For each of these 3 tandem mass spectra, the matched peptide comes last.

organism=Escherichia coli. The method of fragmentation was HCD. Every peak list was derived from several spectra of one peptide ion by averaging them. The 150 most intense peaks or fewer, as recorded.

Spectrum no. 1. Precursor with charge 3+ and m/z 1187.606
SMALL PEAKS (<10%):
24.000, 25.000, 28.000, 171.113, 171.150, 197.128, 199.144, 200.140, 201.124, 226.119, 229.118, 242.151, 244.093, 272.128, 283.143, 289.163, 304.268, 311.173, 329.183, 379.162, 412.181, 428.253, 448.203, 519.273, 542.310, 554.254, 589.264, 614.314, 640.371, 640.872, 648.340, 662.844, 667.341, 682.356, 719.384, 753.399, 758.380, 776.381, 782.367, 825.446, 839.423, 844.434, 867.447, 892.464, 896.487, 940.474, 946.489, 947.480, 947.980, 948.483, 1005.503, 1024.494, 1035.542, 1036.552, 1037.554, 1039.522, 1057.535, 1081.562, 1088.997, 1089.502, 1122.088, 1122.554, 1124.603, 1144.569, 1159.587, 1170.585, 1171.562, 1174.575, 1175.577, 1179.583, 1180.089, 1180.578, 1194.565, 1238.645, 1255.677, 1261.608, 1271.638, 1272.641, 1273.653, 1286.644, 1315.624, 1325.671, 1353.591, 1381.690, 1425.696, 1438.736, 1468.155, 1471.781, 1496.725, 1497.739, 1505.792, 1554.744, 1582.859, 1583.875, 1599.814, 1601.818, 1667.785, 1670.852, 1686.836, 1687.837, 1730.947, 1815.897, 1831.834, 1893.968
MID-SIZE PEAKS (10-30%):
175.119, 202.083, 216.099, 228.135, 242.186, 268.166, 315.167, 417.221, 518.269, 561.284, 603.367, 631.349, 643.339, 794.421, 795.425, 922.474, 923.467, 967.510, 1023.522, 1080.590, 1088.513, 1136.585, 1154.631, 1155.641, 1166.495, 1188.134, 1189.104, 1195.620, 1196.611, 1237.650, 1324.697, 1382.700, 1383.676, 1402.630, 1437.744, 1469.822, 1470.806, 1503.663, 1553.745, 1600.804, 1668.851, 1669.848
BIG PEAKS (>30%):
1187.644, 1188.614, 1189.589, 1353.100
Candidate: VVFTRPGVNLATVDIFYN[Deamidated]GDGSTTIQYLTGANR (confidence 0.90) or VVFTRPGVN[Deamidated]LATVDIFYNGDGSTTIQYLTGANR (confidence 0.05)
Localization is not certain.
Formula: C159H246N42O51; Bond coverage: 24 of 32; Protein match: mRNA endoribonuclease toxin LS (rnlA, P52129); Stretches of unproven order: F3-R5, P6-G7, N9-L10, V13-D14, Y17-N18, G30-A31
Assignments (top candidate): 171.15 a2, 175.12 y1, 199.14 b2, 272.13 y2-NH3, 289.16 y2, 417.22 y4, 518.27 y5, 519.27 y5 isotope, 542.31 b10++, 603.37 b5, 614.31 y6-NH3, 631.35 y6, 662.84 y12++, 682.36 y13-H2O++, 776.38 y7-H2O, 794.42 y7, 795.43 y7 isotope, 922.47 y8, 923.47 y8 isotope, 1024.49 b19-NH3++, 1035.54 y9, 1036.55 y9 isotope, 1037.55 y9 2nd isotope, 1081.56 b20-H2O++, 1136.59 y10, 1144.57 y21-H2O++, 1154.63 b11, 1155.64 b11 isotope, 1237.65 y11, 1238.65 y11 isotope, 1255.68 b12, 1324.70 y12, 1353.10 y25++, 1353.59 y25++ isotope, 1381.69 y13, 1382.70 y13 isotope, 1402.63 y26++, 1469.82 b14, 1470.81 b14 isotope, 1496.73 y14, 1497.74 y14 isotope, 1553.75 y15, 1554.74 y15 isotope, 1582.86 b15, 1583.88 b15 isotope, 1599.81 y30-NH3++, 1831.83 y17

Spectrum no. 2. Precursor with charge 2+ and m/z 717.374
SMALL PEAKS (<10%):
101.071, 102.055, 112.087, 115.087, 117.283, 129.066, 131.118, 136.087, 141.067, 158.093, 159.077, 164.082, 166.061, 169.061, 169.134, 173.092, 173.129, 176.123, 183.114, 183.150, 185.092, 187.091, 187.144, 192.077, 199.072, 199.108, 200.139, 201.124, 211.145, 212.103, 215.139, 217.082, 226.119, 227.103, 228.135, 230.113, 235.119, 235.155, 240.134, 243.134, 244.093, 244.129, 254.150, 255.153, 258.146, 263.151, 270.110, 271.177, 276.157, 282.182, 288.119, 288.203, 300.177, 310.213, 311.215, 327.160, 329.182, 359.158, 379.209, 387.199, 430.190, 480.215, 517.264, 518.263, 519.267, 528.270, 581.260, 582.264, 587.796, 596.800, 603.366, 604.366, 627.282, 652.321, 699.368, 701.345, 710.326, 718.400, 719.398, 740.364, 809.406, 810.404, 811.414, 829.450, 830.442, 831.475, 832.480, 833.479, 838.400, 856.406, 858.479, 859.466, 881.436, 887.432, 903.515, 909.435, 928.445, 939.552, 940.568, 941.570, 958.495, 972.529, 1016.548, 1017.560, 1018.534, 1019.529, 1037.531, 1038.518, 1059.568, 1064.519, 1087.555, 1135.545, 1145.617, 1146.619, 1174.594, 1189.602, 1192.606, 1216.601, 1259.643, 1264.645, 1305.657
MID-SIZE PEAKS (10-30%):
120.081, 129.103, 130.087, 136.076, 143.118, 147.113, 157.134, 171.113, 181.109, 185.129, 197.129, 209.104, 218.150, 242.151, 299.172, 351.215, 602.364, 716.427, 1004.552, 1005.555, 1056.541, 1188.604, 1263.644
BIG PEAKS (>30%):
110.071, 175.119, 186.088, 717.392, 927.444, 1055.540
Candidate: AVAHPELFLSEAK plus a sodium ion in place of a proton (+21.982 Da), site not determined (confidence 0.99)
Protein match: PTS system fructose-specific EIIB'BC component (fruA, P20966)
Assignments: 102.06 immonium E, 110.07 immonium H, 120.08 immonium F, 129.10 y1-H2O, 130.09 y1-NH3, 143.12 a2, 147.11 y1, 171.11 b2, 200.14 y2-H2O, 201.12 y2-NH3, 218.15 y2, 242.15 b3, 351.22 a4, 379.21 b4, 528.27 y9++, 587.80 y10-H2O++, 596.80 y10++, 829.45 y7, 830.44 y7 isotope, 958.50 y8, 1037.53 y9-H2O, 1038.52 y9-NH3, 1055.54 y9, 1056.54 y9 isotope, 1174.59 y10-H2O, 1188.60 a11, 1189.60 a11 isotope, 1192.61 y10, 1216.60 b11, 1263.64 y11, 1264.65 y11 isotope

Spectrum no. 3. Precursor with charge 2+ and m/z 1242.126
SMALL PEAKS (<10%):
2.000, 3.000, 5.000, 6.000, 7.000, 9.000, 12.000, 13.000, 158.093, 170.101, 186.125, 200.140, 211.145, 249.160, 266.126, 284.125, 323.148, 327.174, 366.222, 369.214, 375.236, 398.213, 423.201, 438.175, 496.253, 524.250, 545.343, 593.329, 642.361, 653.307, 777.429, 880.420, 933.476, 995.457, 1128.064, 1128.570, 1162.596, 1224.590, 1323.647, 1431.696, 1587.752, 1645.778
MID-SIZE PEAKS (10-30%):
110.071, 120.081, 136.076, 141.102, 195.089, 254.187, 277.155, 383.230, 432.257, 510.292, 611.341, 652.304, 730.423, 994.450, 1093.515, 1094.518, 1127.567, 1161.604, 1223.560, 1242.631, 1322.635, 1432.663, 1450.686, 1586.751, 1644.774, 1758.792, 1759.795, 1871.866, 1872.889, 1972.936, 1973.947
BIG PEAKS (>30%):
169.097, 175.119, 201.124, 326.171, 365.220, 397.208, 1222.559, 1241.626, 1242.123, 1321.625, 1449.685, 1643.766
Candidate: DLPAITLDGHQVEVC[Hex]ANIGTVR (confidence 0.99)
Formula: C105H175N29O38S; Bond coverage: 10 of 21; Protein match: Phosphoenolpyruvate-protein phosphotransferase (ptsI, P08839); Stretches of unproven order: D1-P3, D8-C15, A16-N17, T20-V21
Assignments: 110.07 immonium H, 158.09 y1-NH3, 175.12 y1, 201.12 a2, 323.15 int GHQ, 326.17 b3, 327.17 b3 isotope, 369.21 a4, 375.24 y3, 383.23 int PAIT, 397.21 b4, 398.21 b4 isotope, 423.20 int LDGH, 432.26 y4, 438.18 int DGHQ, 510.29 b5, 545.34 y5, 593.33 b6-H2O, 611.34 b6, 642.36 y6-NH3, 730.42 y7, 880.42 y15++, 1242.12 precursor++, 1242.63 precursor++ isotope